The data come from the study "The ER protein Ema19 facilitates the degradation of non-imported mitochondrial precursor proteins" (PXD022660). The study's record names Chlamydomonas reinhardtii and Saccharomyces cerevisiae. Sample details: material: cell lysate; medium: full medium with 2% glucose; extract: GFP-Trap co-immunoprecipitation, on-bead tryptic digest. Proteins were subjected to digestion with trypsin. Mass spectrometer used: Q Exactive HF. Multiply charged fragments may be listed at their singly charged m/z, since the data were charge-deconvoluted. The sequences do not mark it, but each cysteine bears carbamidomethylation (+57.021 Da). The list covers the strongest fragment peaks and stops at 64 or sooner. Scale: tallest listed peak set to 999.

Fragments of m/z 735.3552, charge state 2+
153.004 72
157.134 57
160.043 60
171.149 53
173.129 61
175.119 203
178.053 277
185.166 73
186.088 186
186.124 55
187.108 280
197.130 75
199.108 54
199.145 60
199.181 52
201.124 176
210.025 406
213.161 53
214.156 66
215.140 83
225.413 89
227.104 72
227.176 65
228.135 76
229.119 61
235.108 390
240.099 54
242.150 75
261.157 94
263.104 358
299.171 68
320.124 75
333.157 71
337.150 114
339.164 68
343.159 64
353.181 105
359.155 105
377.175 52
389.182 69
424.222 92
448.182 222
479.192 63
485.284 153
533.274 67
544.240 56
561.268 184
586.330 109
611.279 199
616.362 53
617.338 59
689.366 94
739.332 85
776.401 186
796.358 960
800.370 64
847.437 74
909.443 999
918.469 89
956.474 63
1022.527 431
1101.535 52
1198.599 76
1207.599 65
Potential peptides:
#1 DFGQIIGQSFSDR, 99%
Formula: C64H96N18O22
Precursor error: +0.8 ppm
Matched intensity: 55%
Measured neutral mass: 1468.696 Da
Residues the ladder does not order: D1-F2, S9-F10, S11-D12
Fragment annotation: 175.119 y1+, 186.088 GQ internal, 199.181 II-CO internal, 214.156 QI-CO internal, 227.176 II internal, 235.108 a2+, 242.150 QI internal, 263.104 b2+, 299.171 GQI internal, 320.124 b3+, 333.157 FGQ internal, 377.175 y3+, 448.182 b4+, 533.274 a5+, 544.240 b5-NH3+, 561.268 b5+, 611.279 y5+, 739.332 y6+, 796.358 y7+, 909.443 y8+, 1022.527 y9+, 1207.599 y11+